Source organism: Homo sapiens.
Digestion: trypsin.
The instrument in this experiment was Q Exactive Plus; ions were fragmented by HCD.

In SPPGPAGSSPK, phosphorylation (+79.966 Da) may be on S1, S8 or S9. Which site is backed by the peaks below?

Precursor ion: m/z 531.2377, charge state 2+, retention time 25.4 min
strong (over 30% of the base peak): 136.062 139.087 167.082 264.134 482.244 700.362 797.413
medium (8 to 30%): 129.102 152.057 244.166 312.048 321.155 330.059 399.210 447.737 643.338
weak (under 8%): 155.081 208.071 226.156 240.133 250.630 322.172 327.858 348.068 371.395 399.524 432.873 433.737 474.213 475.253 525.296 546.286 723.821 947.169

The modification is on S1: S[+79.9663]PPGPAGSSPK. When tested against y7+ at 643.338, y8+ at 700.362 and y9+ at 797.413, the placement at S1 holds and the placement at S8 does not. On the basis of y7+ at 643.338, y8+ at 700.362 and y9+ at 797.413, the site that fits is S1, not S9.

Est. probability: 0.99
Fragment matches:
ion	m/z
y1-H2O+	129.102
internal PG	155.081
b2-H3PO4+	167.082
y2-H2O+	226.156
y2+	244.166
b3-H3PO4+	264.134
b4-H3PO4+	321.155
y7++	322.172
y9++	399.210
y10++	447.737
y5+	475.253
precursor-H3PO4++	482.244
y6+	546.286
y7+	643.338
y8+	700.362
y9+	797.413